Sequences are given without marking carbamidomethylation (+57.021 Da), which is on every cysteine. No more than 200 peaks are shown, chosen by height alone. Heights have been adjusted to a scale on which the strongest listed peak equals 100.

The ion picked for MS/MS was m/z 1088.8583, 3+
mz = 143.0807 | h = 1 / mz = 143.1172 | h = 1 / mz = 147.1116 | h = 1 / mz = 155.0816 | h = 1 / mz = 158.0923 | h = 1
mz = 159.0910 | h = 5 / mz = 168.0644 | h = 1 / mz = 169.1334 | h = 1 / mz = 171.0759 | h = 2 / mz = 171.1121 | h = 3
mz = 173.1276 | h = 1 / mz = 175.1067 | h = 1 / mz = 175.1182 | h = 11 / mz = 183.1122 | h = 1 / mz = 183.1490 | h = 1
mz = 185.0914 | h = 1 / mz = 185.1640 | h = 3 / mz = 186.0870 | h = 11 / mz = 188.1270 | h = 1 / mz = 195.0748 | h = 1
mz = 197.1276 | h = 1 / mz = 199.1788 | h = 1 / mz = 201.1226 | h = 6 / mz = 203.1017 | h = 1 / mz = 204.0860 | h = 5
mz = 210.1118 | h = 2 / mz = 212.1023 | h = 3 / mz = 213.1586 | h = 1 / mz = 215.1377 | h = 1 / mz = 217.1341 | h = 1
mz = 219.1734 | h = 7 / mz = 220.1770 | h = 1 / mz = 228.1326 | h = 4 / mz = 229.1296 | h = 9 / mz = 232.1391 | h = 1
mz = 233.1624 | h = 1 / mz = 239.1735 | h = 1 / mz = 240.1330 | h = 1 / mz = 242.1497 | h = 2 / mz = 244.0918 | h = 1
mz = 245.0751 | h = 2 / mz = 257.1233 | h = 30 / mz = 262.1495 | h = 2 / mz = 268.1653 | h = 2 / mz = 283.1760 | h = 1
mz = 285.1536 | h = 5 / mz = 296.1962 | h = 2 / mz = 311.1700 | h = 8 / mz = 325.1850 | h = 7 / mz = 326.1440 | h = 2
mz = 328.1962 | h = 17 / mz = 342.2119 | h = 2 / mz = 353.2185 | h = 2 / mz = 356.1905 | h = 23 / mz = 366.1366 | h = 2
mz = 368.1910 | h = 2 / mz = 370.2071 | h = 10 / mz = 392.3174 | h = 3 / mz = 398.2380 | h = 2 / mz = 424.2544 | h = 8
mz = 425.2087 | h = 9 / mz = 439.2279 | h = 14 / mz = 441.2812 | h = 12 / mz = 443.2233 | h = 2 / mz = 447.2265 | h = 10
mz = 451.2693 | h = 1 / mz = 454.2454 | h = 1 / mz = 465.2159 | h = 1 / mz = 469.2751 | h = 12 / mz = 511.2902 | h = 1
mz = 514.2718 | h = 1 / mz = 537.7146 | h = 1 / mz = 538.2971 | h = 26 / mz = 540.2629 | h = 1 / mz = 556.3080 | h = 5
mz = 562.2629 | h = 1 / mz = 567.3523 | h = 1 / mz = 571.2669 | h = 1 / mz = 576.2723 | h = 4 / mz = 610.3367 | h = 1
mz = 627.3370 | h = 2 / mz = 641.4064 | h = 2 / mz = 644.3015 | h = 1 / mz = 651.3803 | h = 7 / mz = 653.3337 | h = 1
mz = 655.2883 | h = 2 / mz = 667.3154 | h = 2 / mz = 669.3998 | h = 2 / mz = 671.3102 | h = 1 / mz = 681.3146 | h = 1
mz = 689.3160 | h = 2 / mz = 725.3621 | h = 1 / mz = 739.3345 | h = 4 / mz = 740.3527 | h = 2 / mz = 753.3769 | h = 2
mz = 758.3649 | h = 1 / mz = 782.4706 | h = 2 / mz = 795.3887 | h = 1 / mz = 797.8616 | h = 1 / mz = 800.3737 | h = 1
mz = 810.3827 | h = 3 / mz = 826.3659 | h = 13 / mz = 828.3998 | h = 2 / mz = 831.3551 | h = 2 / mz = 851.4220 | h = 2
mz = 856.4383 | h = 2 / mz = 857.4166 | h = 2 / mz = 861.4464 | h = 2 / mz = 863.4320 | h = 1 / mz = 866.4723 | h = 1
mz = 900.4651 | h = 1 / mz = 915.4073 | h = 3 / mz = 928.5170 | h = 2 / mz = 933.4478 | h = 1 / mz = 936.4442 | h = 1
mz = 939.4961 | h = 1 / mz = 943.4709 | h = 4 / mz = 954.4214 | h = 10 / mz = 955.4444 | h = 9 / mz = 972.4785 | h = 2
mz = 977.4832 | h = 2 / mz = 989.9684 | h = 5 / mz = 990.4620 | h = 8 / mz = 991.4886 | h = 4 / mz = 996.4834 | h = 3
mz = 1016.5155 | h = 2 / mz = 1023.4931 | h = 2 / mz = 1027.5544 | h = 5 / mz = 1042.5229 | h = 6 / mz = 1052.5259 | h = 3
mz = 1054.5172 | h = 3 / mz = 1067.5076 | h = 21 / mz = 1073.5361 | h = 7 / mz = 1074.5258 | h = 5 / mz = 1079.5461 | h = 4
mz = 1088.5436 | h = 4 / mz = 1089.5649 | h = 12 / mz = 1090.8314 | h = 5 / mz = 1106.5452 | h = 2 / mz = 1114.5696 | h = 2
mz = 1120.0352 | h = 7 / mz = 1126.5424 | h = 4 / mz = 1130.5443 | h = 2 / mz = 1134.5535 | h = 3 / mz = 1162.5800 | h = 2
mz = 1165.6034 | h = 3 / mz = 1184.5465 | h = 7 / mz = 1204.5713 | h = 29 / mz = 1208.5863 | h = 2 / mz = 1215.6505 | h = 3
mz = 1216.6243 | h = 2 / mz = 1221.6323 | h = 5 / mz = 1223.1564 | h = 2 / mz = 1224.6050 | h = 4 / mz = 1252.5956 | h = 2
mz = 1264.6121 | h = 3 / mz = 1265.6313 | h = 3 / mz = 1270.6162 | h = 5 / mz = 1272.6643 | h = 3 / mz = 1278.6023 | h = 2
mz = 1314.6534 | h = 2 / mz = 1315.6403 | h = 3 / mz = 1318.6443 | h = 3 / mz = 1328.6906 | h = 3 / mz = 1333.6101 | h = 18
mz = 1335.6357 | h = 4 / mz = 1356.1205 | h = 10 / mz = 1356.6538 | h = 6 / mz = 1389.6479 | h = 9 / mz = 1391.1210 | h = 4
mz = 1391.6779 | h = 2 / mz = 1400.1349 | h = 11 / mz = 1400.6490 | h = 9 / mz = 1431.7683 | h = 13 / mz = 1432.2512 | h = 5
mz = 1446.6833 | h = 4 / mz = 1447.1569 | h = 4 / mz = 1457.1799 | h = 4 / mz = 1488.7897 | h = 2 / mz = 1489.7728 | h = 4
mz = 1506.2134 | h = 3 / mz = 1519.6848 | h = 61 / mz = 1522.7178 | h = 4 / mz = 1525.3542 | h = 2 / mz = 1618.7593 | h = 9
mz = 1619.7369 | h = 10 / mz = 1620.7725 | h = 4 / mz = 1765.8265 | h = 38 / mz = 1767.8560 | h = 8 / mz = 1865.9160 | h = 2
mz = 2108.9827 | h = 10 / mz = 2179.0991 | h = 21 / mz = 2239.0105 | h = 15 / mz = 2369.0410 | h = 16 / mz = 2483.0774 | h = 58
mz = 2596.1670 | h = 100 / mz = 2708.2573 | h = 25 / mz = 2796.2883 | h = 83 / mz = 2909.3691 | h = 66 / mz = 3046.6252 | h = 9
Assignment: AGGAVLSILDEMENVFVWEHLQSYEGQSR
Est. probability: 0.99
Close rivals: none in contention
Modifications: none | Elemental formula: C144H218N38O47S | Error: -0.8 ppm | Backbone bonds with an ion: 23 of 28 | Protein match: C-type mannose receptor 2 (MRC2, Q9UBG0) | Location: 1298-1326 | Protein's organism: Homo sapiens | Measured neutral mass: 3263.553 Da
Labelled peaks: 143.1172 = internal AV-CO, 158.0923 = a3, 159.0910 = imm(W), 171.1121 = internal AV, 173.1276 = internal LS-CO, 175.1182 = y1, 183.1122 = internal LS-H2O, 185.1640 = internal VL-CO, 186.0870 = b3, 201.1226 = internal LS, 213.1586 = internal VL, 228.1326 = internal GAV, 229.1296 = a4, 242.1497 = internal LQ, 244.0918 = internal EN, 245.0751 = internal DE, 257.1233 = b4, 262.1495 = y2, 285.1536 = internal GGAV, 328.1962 = a5, 356.1905 = b5, 441.2812 = a6, 447.2265 = y4, 451.2693 = b6-H2O, 469.2751 = b6, 538.2971 = b7-H2O, 556.3080 = b7, 562.2629 = internal FVWE, 576.2723 = y5, 651.3803 = b8-H2O, 667.3154 = y11(2+), 739.3345 = y6, 782.4706 = b9, 826.3659 = y7, 954.4214 = y8, 989.9684 = y16(2+), 990.4620 = y16(2+) isotope, 1067.5076 = y9, 1184.5465 = y19(2+), 1204.5713 = y10, 1333.6101 = y11, 1389.6479 = y23-H2O(2+), 1446.6833 = y24-NH3(2+), 1519.6848 = y12, 1618.7593 = y13, 1765.8265 = y14, 2239.0105 = y18, 2483.0774 = y20, 2596.1670 = y21, 2796.2883 = y23, 2909.3691 = y24

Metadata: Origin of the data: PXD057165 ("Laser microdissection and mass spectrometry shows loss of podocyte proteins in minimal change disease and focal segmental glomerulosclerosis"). Sampled organism(s): Homo sapiens. The protease here was trypsin. Which instrument? Q Exactive.